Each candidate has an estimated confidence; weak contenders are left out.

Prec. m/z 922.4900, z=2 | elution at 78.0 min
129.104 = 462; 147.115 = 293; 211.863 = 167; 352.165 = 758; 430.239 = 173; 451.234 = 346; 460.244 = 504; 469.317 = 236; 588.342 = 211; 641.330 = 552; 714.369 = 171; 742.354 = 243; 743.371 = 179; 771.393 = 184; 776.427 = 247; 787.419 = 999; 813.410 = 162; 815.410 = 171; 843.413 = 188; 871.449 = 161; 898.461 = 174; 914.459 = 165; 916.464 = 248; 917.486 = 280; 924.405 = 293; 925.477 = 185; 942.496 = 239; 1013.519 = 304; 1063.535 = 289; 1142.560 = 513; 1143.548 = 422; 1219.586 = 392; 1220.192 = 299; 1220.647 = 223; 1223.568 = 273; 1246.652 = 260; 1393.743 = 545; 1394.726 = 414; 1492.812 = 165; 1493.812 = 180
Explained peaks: y1-H2O = 129.104, y1 = 147.115, b3 = 352.165, b4 = 451.234, y11 = 1246.652, y12 = 1393.743, y13 = 1492.812, y13 iso1 = 1493.812
Peptide call: VDHVFDEQVIDSLTVK
Certainty: 80%
Runners-up: another sequence or form, 20%

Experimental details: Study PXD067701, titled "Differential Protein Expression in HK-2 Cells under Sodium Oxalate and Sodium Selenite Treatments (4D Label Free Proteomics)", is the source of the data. Material from Homo sapiens was analysed. Sample details: strain: HK-2; material: cells; treatment: sodium oxalate. Protease used: trypsin. Acquisition details: instrument Q Exactive, fragmentation HCD.